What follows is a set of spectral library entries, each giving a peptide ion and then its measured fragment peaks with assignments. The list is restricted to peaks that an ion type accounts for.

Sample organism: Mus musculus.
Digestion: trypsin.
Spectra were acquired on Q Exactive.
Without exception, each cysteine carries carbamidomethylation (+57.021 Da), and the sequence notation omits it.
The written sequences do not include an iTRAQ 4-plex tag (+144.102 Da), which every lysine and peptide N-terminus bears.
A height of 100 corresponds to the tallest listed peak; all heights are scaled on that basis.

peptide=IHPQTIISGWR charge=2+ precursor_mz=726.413
1057.5790 (Intensität 100) y9
145.1080 (Intensität 36) cleaved tag
110.0710 (Intensität 36) imm H
175.1190 (Intensität 20) y1
832.4670 (Intensität 16) y7
327.1660 (Intensität 12) internal PQT
1194.6379 (Intensität 12) y10
960.5290 (Intensität 10) y8
258.1930 (Intensität 10) b1
440.2500 (Intensität 9) internal PQTI
159.0920 (Intensität 8) imm W
395.2520 (Intensität 8) b2
588.8170 (Intensität 8) y10-H2O++
731.4200 (Intensität 7) y6
505.2520 (Intensität 6) y4
618.3370 (Intensität 6) y5
230.1970 (Intensität 6) a1
1040.5570 (Intensität 6) y9-NH3
1039.5680 (Intensität 6) y9-H2O
309.1550 (Intensität 6) internal PQT-H2O
367.2570 (Intensität 6) a2
488.2260 (Intensität 4) y4-NH3
553.3360 (Intensität 4) internal PQTII
158.0920 (Intensität 4) y1-NH3
418.2190 (Intensität 4) y3
943.5020 (Intensität 3) y8-NH3
344.1720 (Intensität 3) y2-NH3
529.2960 (Intensität 3) y9++
Probability: 99%